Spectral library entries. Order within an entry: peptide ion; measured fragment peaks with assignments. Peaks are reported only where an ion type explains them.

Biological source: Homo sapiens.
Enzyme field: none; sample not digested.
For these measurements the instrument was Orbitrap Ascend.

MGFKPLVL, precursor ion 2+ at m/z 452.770
120.081 249 immonium F
132.102 698 y1
189.070 131 b2
231.170 165 y2
310.213 272 internal PLV
438.308 150 internal KPLV
441.307 377 y4
674.370 999 b6
716.473 112 y6
745.443 303 a7
773.438 591 b7
Confidence: 0.99

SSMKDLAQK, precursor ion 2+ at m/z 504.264
129.102 176 y1-H2O
130.086 71 y1-NH3
147.077 26 a2
147.113 65 y1
175.071 20 b2
258.146 42 y2-NH3
275.172 23 y2
459.293 37 y4
549.235 38 b5
574.321 65 y5
662.319 38 b6
702.416 123 y6
733.355 71 b7
833.457 121 y7
861.413 29 b8
920.490 82 y8
1007.516 999 prec
Confidence: 0.99

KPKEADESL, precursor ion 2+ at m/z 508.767
132.102 65 y1
201.124 22 y2-H2O
217.082 14 internal ES
219.134 172 y2
226.155 61 b2
245.077 17 internal DE
326.669 11 b6-NH3++
355.198 11 internal PKE
390.698 11 b7-H2O++
500.256 52 prec-NH3++
541.264 28 internal PKEAD
554.333 22 b5
651.351 23 b6-H2O
652.335 11 b6-NH3
669.358 106 b6
670.303 38 internal PKEADE
770.403 34 a7
780.392 33 b7-H2O
781.380 27 b7-NH3
791.378 41 y7
798.400 310 b7
857.438 59 a8
867.422 176 b8-H2O
870.423 31 y8-H2O
885.433 432 b8
888.432 185 y8
1016.526 999 prec
Confidence: 0.99

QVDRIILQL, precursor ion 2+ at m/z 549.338
132.102 90 y1
200.139 110 a2
228.135 34 b2
242.150 565 y2-H2O
243.134 271 y2-NH3
260.161 127 y2
306.677 38 b5++
363.219 46 b6++
373.245 65 y3
482.236 139 b4-NH3
483.790 88 b8++
499.263 43 b4
595.320 285 b5-NH3
612.346 98 b5
697.437 105 a6
707.421 255 b6-H2O
708.404 602 b6-NH3
725.431 621 b6
810.524 125 a7
820.504 318 b7-H2O
821.490 417 b7-NH3
838.516 999 b7
870.540 252 y7
948.562 643 b8-H2O
949.549 158 b8-NH3
966.569 264 b8
Confidence: 0.99

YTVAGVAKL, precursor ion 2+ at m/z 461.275
114.091 55 y1-H2O
132.102 166 y1
136.076 999 immonium Y
228.134 61 internal VAG
237.124 336 a2
247.108 162 b2-H2O
260.197 144 y2
265.119 178 b2
299.172 60 internal AGVA
299.208 82 internal VAK
331.236 145 y3
346.177 123 b3-H2O
487.324 190 y5
558.362 408 y6
657.431 505 y7
758.480 183 y8
Confidence: 0.99

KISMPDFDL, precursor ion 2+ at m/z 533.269
120.081 411 immonium F
132.102 227 y1
201.124 106 internal IS
229.118 57 y2-H2O
235.108 45 internal DF-CO
242.186 41 b2
247.129 236 y2
263.103 131 internal DF
329.218 42 b3
360.155 88 internal PDF
432.263 115 a4
443.229 27 b4-NH3
460.259 272 b4
475.183 453 internal PDFD
588.265 44 y5-H2O
606.277 272 y5
672.339 413 b6
737.317 30 y6
791.412 34 a7
801.395 32 b7-H2O
819.406 256 b7
916.421 55 b8-H2O
934.433 999 b8
Confidence: 0.99